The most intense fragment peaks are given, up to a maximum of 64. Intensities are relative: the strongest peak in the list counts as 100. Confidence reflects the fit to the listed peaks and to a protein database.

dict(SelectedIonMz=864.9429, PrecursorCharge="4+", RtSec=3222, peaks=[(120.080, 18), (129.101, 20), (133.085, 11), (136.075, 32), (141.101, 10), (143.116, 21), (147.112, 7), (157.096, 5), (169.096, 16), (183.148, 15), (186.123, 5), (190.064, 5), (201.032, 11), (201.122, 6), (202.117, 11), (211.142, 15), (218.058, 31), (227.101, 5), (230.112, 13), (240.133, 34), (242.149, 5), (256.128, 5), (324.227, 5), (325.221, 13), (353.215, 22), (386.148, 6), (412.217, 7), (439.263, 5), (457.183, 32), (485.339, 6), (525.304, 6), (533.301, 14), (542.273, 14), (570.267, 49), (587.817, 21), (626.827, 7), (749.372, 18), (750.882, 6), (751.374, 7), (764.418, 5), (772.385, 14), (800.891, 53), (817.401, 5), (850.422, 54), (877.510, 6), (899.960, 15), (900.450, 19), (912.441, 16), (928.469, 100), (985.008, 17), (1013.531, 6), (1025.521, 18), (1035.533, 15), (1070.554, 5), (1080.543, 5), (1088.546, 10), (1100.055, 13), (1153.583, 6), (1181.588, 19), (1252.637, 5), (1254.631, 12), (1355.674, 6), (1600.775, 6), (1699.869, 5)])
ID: GC[Carbamidomethyl]PAALPLSNLYETLGVVGSTTTQLYTDRTEK picked at isotope +1
Confidence: probable, 90%
Next best: none found
Chemical formula: C150H243N39O52S | Calculated mass: 3454.7290 Da | Matched intensity: 77% | Bond coverage: 21 of 31 | From protein: Transforming growth factor-beta-induced protein ig-h3 (TGFBI, Q15582) | Order taken from the database: G1-C2, P3-A4, P7-L11, S20-T21, T27-D28, R29-E31
Peak assignments: y1-H2O = 129.101, Y immonium = 136.075, internal PA-CO = 141.101, y1 = 147.112, internal GV = 157.096, internal PA = 169.096, internal LP-CO = 183.148, a2 = 190.064, internal LS = 201.122, internal TQ-CO = 202.117, internal LP = 211.142, b2 = 218.058, internal TQ = 230.112, internal PAA = 240.133, internal QL = 242.149, internal LPL = 324.227, internal PAAL = 353.215, b4 = 386.148, internal PLSN = 412.217, b5 = 457.183, internal PLSNL = 525.304, y4 = 533.301, a6 = 542.273, b6 = 570.267, y6 = 749.372, y13++ = 772.385, y14++ = 800.891, y15++ = 850.422, y16++ = 899.960, y7 = 912.441, y17++ = 928.469, y18++ = 985.008, y8 = 1025.521, y19++ = 1035.533, y20++ = 1100.055, y9 = 1153.583, y21++ = 1181.588, y10 = 1254.631, y11 = 1355.674

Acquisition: Species sampled: Homo sapiens. Fragmentation by HCD.